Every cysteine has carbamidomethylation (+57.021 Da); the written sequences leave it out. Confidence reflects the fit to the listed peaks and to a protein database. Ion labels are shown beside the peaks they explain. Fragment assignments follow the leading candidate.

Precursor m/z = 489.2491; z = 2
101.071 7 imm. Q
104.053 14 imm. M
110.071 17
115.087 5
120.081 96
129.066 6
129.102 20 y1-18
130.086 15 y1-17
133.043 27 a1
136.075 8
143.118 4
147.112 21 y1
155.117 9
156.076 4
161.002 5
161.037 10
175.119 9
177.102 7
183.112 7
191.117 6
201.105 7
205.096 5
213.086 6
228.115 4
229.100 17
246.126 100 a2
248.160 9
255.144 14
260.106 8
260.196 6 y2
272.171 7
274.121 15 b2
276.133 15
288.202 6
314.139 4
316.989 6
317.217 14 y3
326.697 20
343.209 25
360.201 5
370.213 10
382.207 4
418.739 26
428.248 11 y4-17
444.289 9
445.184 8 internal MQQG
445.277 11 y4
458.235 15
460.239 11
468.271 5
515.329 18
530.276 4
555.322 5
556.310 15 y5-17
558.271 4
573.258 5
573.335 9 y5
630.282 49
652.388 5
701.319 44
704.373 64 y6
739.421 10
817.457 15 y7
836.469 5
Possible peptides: {"CLMQQGIK": "99%"}
PTMs: only the fixed ones | Molecular formula: C40H72N12O12S2 | Calculated mass: 976.4834 Da | Intensity explained: 39% | Backbone bonds with an ion: 7 of 7 | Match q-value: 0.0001 | Protein: Fermitin family homolog 3 (FERMT3, Q86UX7) | Location: 235-242 | Measured neutral mass: 976.484 Da | Order taken from the database: none

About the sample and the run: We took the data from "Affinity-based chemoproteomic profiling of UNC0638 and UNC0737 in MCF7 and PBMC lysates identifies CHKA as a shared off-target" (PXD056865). Source species: Homo sapiens. Sample conditions: strain: peripheral blood mononuclear cells; material: whole cell lysate; extract: affinity pull-down on immobilised UNC0965 (biotinylated UNC0638). The digest was prepared with trypsin. Acquired on Q Exactive. Multiply charged fragments may be listed at their singly charged m/z, since the data were charge-deconvoluted.